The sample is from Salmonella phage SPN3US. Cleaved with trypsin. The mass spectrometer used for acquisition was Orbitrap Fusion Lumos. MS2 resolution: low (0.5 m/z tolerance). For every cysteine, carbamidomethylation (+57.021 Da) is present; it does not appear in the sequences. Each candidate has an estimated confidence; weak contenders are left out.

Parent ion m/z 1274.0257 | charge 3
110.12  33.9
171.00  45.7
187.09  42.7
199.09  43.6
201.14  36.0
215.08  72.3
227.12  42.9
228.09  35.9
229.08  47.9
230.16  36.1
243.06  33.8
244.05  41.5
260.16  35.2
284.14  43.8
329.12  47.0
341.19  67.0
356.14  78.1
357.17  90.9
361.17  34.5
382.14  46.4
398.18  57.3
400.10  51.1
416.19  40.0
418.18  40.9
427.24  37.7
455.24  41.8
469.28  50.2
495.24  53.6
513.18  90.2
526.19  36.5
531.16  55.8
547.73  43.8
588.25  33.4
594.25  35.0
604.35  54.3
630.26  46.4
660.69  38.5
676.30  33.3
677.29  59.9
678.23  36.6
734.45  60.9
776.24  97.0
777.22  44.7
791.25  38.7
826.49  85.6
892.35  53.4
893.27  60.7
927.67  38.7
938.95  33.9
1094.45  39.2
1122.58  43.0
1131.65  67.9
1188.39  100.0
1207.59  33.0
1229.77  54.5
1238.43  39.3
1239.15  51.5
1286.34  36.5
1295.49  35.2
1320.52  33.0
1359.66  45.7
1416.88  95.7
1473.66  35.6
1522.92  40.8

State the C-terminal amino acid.
A, that is, alanine.

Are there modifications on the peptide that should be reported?
None.

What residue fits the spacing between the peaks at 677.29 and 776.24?
The separation is 98.95, consistent with valine (V) at residue mass 99.07.

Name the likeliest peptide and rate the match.
1. IARPQEIANTILFLASDLASHITLQDIVVDGGSTLGA 99%

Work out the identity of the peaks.
y3: 260.16
y4: 361.17
y8: 677.29
y9: 776.24
y18 2+: 892.35
b3: 341.19
b10: 1094.45
b10 2+: 547.73
b11: 1207.59
b11 2+: 604.35
b13 2+: 734.45
b21 2+: 1131.65
b22 2+: 1188.39
b23 2+: 1239.15
b24 2+: 1295.49
b25 2+: 1359.66
b26 2+: 1416.88
b27 2+: 1473.66
b28 2+: 1522.92
b15 2+ or b23 3+: 826.49
y19 2+ or b17 2+: 927.67
imm H: 110.12
y9 13C: 777.22

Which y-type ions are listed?
y3, y4, y8, y9 and y18.

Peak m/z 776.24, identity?
Peak at m/z 776.24, assigned y9: the last 9 residues (VDGGSTLGA), charge 1+.

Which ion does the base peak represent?
The peak at m/z 1188.39 is assigned to b22 2+, which represents the first 22 residues (IARPQEIANTILFLASDLASHI), charge 2+.

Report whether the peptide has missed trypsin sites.
None were missed.